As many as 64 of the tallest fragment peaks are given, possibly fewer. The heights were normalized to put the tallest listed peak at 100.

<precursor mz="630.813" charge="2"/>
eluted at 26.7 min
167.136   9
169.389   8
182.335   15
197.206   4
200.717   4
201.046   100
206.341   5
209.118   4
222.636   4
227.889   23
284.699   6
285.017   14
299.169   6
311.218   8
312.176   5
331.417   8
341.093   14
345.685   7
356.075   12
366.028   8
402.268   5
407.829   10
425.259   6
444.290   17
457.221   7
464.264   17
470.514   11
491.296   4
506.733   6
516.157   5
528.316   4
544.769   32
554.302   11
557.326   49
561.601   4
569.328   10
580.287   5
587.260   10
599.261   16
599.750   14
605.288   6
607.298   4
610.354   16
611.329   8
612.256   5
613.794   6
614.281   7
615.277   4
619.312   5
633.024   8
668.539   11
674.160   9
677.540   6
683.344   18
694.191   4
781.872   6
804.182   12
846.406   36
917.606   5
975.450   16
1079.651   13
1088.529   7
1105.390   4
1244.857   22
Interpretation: TALQ[Deamidated]YEELHR
ID confidence: very high
Lower-ranked matches: none found
Mods: deamidation on Q4
Formula: C55H85N15O19
Theoretical neutral mass: 1259.6146 Da
Matched intensity: 18%
Backbone bonds with an ion: 8 of 9
Protein match: Vitellogenin domain-containing protein (101743290, A0A8R2M810)
Species: Bombyx mori
Measured neutral mass: 1259.611 Da
Fragment assignments:
167.136   9 <?>
169.389   8 <?>
182.335   15 <?>
197.206   4 <?>
200.717   4 <?>
201.046   100 <?>
206.341   5 <?>
209.118   4 <?>
222.636   4 <?>
227.889   23 <?>
284.699   6 <?>
285.017   14 <?>
299.169   6 <?>
311.218   8 <?>
312.176   5 <y(2)>
331.417   8 <?>
341.093   14 <?>
345.685   7 <?>
356.075   12 <?>
366.028   8 <?>
402.268   5 <?>
407.829   10 <?>
425.259   6 <y(3)>
444.290   17 <?>
457.221   7 <?>
464.264   17 <?>
470.514   11 <?>
491.296   4 <?>
506.733   6 <?>
516.157   5 <?>
528.316   4 <?>
544.769   32 <y(8)^2>
554.302   11 <y(4)>
557.326   49 <?>
561.601   4 <?>
569.328   10 <?>
580.287   5 <y(9)^2>
587.260   10 <?>
599.261   16 <?>
599.750   14 <?>
605.288   6 <?>
607.298   4 <?>
610.354   16 <?>
611.329   8 <?>
612.256   5 <?>
613.794   6 <?>
614.281   7 <?>
615.277   4 <?>
619.312   5 <?>
633.024   8 <?>
668.539   11 <?>
674.160   9 <?>
677.540   6 <?>
683.344   18 <y(5)>
694.191   4 <?>
781.872   6 <?>
804.182   12 <?>
846.406   36 <y(6)>
917.606   5 <?>
975.450   16 <y(7)>
1079.651   13 <?>
1088.529   7 <y(8)>
1105.390   4 <?>
1244.857   22 <?>

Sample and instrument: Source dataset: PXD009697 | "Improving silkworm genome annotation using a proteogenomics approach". The biological material was derived from Bombyx mori. Peptides were produced with trypsin as the protease. Spectra were acquired on LTQ Orbitrap.